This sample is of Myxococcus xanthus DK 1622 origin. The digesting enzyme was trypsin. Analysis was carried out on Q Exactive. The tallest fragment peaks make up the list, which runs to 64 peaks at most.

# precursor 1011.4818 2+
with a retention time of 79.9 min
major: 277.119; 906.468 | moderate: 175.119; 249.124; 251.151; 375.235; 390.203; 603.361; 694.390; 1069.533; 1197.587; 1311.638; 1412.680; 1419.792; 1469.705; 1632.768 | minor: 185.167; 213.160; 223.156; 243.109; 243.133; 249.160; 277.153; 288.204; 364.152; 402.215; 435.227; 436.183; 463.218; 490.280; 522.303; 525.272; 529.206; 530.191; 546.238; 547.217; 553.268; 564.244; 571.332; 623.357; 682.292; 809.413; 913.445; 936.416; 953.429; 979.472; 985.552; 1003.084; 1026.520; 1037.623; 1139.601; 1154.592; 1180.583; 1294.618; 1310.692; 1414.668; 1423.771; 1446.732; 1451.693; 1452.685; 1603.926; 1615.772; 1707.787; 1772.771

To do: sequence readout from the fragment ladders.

In neutral form, the 2+ precursor at m/z 1011.4818 has a mass of 2020.949 Da.

The y series goes from the C-terminus, and its starting value is water plus a proton (19.018):
y1 175.119: +156.101 = R
y2 288.204: +113.085 = L/I
y3 375.235: +87.031 = S
y4 522.303: +147.068 = F
y5 623.357: +101.054 = T
y6 694.390: +71.033 = A
y7 809.413: +115.023 = D
y8 906.468: +97.055 = P
y9 1069.533: +163.065 = Y
y10 1197.587: +128.054 = Q
y11 1311.638: +114.051 = N
y12 1412.680: +101.042 = T
y13 1469.705: +57.025 = G
y14 1632.768: +163.063 = Y
Last y ion to MH+: 389.19 = a gap, not read here

The b series goes from the N-terminus, and its starting value is a proton (1.007):
b2 277.119: +276.112 = a gap (could be E + F, in either order)
b3 390.203: +113.084 = L/I
b4 553.268: +163.065 = Y
b? 953.429: +400.161 = a gap, not read here

Sequence with mass gaps: [276.112]LYGTNQYPDATFSLR. Leu and Ile weigh the same, so both are written L.

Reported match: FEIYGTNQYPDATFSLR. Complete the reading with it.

The gap of 276.112 is FE, calculated 276.111.
Total: 2020.953 Da calculated, 2020.949 Da from the precursor.

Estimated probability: 99%
Peak identities: 175.119 (y1); 288.204 (y2); 375.235 (y3); 522.303 (y4); 623.357 (y5); 694.390 (y6); 809.413 (y7); 906.468 (y8); 1069.533 (y9); 1197.587 (y10); 1311.638 (y11); 1412.680 (y12); 1469.705 (y13); 1632.768 (y14); 277.119 (b2); 390.203 (b3); 553.268 (b4); 953.429 (b8); 1294.618 (y11-NH3); 1451.693 (y13-H2O); 1452.685 (y13-NH3); 936.416 (b8-NH3); 249.124 (a2); 525.272 (a4); 243.109 (int. NQ); 243.133 (int. EI); 249.160 (int. IY-CO); 277.153 (int. IY); 435.227 (int. IYGT); 436.183 (int. YGTN); 463.218 (int. EIYG)